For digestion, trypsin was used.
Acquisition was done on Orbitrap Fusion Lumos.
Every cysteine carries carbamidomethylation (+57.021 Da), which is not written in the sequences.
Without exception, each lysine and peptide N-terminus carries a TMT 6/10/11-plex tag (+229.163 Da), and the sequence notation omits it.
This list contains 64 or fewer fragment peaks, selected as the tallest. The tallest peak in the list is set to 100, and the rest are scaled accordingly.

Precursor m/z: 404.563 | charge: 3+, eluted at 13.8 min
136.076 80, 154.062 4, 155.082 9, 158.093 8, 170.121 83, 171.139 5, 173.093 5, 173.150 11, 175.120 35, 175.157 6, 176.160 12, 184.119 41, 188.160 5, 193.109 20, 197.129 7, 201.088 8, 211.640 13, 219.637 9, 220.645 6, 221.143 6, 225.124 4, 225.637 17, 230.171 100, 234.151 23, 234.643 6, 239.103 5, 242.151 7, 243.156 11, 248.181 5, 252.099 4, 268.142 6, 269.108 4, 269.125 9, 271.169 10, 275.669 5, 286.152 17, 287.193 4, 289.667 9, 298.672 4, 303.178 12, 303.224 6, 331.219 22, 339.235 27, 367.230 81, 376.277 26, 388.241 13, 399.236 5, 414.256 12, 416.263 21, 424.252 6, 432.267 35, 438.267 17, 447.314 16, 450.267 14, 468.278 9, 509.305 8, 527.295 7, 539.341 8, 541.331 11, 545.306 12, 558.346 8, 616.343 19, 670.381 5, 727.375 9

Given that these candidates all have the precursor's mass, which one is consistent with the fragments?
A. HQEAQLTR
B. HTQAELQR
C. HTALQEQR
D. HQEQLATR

The answer is B. Count the b and y ions that match: 3 for A, 10 for B, 6 for C and 3 for D.

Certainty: 99%
Ions assigned:
175.120: y(1)
303.178: y(2)
416.263: y(3)
545.306: y(4)
616.343: y(5)
367.230: b(1)
184.119: b(1)++
468.278: b(2)
234.643: b(2)++
298.672: b(3)++
158.093: y(1)-NH3
286.152: y(2)-NH3
399.236: y(3)-NH3
527.295: y(4)-H2O
727.375: y(6)-NH3
450.267: b(2)-H2O
225.637: b(2)-H2O++
289.667: b(3)-H2O++
339.235: a(1)
230.171: intact tag